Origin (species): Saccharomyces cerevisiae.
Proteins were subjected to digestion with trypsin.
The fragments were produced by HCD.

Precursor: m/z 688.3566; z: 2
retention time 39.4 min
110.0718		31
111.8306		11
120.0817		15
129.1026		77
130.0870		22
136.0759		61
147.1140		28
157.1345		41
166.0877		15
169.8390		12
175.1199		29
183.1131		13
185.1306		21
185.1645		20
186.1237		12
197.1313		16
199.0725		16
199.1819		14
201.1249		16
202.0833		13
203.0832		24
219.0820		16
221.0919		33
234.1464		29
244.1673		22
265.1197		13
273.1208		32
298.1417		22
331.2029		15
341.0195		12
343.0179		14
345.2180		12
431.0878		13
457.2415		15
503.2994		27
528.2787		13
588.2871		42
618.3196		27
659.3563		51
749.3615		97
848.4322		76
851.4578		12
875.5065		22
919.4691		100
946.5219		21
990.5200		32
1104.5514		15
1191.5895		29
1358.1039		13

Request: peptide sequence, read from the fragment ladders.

Precursor m/z 688.3566, charge 2+, neutral mass 1374.699 Da.

The y ladder begins at 19.018 (water plus a proton) and is read from the C-terminus:
y1 175.1199: +156.1021 = R
y 503.2994: +328.1795 = a gap of unknown composition
y 618.3196: +115.0202 = D
y 749.3615: +131.0419 = M
y 848.4322: +99.0707 = V
y 919.4691: +71.0369 = A
y 990.5200: +71.0509 = A
y 1104.5514: +114.0314 = N
y 1191.5895: +87.0381 = S
Remaining mass between the last y ion and MH+: 184.12 = a gap that fits A + L/I (order open)

b-ion series, N-terminus onward, starting at 1.007 (a proton):
b2 185.1306: +184.1233 = a gap that fits A + L/I (order open)
b 457.2415: +272.1109 = a gap of unknown composition
b 528.2787: +71.0372 = A

The steps fix <184.1233>SNAAVMD<328.1795>R, where a mass stands for residues that they leave open.

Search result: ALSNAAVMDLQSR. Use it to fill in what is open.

AL weighs 184.121, for the gap of 184.1233.
LQS weighs 328.175, for the gap of 328.1795.
Its calculated mass is 1374.693 Da, and the precursor gives 1374.699.

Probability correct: 99%
Identified fragments: 175.12 y1; 503.30 y4; 618.32 y5; 749.36 y6; 848.43 y7; 919.47 y8; 990.52 y9; 1104.55 y10; 1191.59 y11; 185.13 b2; 457.24 b5; 528.28 b6; 157.13 a2; 244.17 a3; 183.11 internal-LS-H2O; 201.12 internal-LS; 202.08 internal-SN; 273.12 internal-SNA